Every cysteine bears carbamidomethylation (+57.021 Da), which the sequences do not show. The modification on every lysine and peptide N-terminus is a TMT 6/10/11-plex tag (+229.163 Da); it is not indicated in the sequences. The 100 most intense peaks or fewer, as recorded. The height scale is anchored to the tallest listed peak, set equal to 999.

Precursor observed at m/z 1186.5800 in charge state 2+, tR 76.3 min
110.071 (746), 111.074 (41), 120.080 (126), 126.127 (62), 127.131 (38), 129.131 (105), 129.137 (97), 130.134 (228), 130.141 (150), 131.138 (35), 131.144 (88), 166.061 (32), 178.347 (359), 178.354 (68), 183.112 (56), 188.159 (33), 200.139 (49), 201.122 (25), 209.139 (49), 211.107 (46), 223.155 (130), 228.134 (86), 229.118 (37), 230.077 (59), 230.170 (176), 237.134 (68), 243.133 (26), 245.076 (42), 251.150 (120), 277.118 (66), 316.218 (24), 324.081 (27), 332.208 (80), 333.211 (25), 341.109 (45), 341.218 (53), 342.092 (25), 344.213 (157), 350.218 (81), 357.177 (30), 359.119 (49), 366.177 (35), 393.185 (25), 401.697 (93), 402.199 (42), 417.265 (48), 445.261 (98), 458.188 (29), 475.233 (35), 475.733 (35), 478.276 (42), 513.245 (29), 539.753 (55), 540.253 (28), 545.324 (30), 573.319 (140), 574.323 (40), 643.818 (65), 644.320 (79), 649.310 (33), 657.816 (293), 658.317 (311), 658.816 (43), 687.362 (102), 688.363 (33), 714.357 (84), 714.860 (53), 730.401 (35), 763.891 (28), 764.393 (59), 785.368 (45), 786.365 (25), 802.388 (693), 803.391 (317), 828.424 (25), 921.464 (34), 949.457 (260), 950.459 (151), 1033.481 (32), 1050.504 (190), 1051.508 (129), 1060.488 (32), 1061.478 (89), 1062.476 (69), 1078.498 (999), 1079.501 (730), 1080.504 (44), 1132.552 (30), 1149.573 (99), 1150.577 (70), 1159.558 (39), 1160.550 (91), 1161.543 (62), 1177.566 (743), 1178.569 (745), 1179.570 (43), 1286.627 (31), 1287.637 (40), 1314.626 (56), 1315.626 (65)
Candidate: NTQNDFEVHIVQVENDEI [very strong, 99%]
Modifications: only the fixed ones | Chemical formula: C99[13C]4H159N26[15N]O37 | Precursor mass error: -1.7 ppm | Share of listed intensity explained: 88% | Backbone bonds with an ion: 11 of 17 | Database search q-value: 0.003 | Protein match: Cell growth regulator with EF hand domain protein 1 (CGREF1, Q99674) | Position in protein: 301-318 | Protein's organism: Homo sapiens
Assignments:
b7: 1078.498
H immonium: 110.071
y10-NH3: 1178.569
b8: 1177.566
b7+i: 1079.501
b5: 802.388
b5+i: 803.391
b9^2+i: 658.317
b9^2: 657.816
b6: 949.457
tag reporter: 130.134
a7: 1050.504
tag ion: 230.170
b1: 344.213
b6+i: 950.459
tag reporter: 130.141
b3: 573.319
int HI-CO: 223.155
a7+i: 1051.508
F immonium: 120.080
int HI: 251.150
tag reporter: 129.131
b4: 687.362
a8: 1149.573
b2: 445.261
tag reporter: 129.137
b8-NH3: 1160.550
b7-NH3: 1061.478
tag reporter: 131.144
int VQ: 228.134
b10^2: 714.357
int VHI: 350.218
a8+i: 1150.577
b7-NH3+i: 1062.476
int VH: 237.134
int FE: 277.118
b9+i: 1315.626
tag reporter: 126.127
b8-NH3+i: 1161.543
int ND: 230.077
b9: 1314.626
b10^2+i: 714.860
int IVQ: 341.218
int END: 359.119
int VQ-CO: 200.139
int VH-CO: 209.139
a2: 417.265
int EV-H2O: 211.107
int END-H2O: 341.109
b5-NH3: 785.368
b7+2i: 1080.504
b9^2+2i: 658.816
y10-NH3+i: 1179.570
int DE: 245.076
int HIVQ: 478.276
H immonium+i: 111.074
b3+i: 574.323
a9+i: 1287.637
b8-H2O: 1159.558
tag reporter: 127.131
int EV: 229.118
int EVH: 366.177
tag reporter: 131.138
a6: 921.464
b4+i: 688.363
b7-H2O: 1060.488
a9: 1286.627
int QVE: 357.177
a3: 545.324
int VEND: 458.188
int FEVH: 513.245
b11^2: 763.891
y2-H2O: 243.133
b5-NH3+i: 786.365
int EV-CO: 201.122
a1: 316.218

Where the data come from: Species in the dataset: Homo sapiens and Mus musculus. Recorded for this sample: material: patient-derived xenograft tumor; clinical group: ER-positive breast cancer; fraction: 05. Digestion of the proteins employed trypsin. The measurements used LTQ Orbitrap as the mass spectrometer and HCD for fragmentation.